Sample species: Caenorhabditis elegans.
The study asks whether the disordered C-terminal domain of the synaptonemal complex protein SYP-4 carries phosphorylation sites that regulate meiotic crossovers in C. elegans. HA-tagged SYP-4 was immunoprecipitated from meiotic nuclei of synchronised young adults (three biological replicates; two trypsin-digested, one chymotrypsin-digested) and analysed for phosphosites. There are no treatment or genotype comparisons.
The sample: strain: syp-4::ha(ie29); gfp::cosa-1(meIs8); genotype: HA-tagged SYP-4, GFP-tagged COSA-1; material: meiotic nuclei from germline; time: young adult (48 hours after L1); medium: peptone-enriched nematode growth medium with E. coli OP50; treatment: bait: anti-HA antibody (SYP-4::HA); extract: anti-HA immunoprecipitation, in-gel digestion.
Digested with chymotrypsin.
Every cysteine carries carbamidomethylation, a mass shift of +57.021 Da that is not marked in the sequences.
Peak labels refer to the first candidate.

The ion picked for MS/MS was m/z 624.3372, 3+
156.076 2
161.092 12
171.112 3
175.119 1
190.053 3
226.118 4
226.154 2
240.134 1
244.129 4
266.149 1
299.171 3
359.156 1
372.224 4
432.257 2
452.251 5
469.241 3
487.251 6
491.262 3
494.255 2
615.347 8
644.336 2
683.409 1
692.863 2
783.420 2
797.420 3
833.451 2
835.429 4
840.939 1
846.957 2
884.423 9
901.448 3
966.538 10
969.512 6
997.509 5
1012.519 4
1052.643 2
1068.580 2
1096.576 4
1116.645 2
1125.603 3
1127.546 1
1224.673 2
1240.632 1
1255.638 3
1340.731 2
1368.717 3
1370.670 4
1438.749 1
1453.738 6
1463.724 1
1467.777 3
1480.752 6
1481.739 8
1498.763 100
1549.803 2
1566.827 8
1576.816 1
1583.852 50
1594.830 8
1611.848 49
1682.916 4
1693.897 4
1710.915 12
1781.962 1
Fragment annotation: {"161.09": "y2 +AA", "244.13": "b2 +KD", "372.22": "b3 +K", "487.25": "b4 +D", "615.35": "b5 +K", "692.86": "b12++", "1498.76": "b13 +N", "1611.85": "b14 +I", "1710.92": "b15 +V", "1781.96": "b16 +A", "226.12": "b2-H2O", "469.24": "b4-H2O", "299.17": "b5-H2O++", "1480.75": "b13-H2O", "1481.74": "b13-NH3", "1594.83": "b14-NH3", "797.42": "b14-H2O++", "1693.90": "b15-NH3", "846.96": "b15-H2O++", "1583.85": "a14", "1682.92": "a15", "171.11": "int. VA", "226.15": "int. KP", "359.16": "int. DKD"}
Top hit: KDKDKPESVRNSNIVAA
Estimated confidence: 99%
Alternatives: none found
Modifications: none
Mass error: -0.6 ppm
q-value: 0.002
Source protein: T-complex protein 1 subunit delta (cct-4, P47208)
Position in protein: 24-40
Neutral mass: 1869.990 Da
Specificity: one end was not made by the enzyme
Residues the ladder does not order: K1-D2, P6-S12